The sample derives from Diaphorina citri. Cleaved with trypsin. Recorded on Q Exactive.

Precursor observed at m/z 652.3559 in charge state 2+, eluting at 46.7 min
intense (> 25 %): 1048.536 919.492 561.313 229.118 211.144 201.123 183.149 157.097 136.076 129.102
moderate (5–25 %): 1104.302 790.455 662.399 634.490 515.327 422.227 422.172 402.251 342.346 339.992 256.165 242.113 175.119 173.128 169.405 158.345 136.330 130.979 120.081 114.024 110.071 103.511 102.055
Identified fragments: 175.119 (y1), 402.251 (y3), 515.327 (y4), 662.399 (y5), 790.455 (y6), 919.492 (y7), 1048.536 (y8), 157.097 (b2), 256.165 (b3), 129.102 (a2), 201.123 (internal VE-CO), 229.118 (internal VE), 102.055 (E immonium), 120.081 (F immonium)
Peptide call: GVVEEQFLLNR (very strong, 99%)
Modifications: none
Calculated monoisotopic mass: 1302.6932 Da
Precursor error: +3.1 ppm
Explained intensity: 57%
Bonds covered: 8 of 10
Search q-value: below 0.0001
Protein: Very long-chain specific acyl-CoA dehydrogenase, mitochondrial (LOC103511783, A0A3Q0J3I1)
Residues: 531-541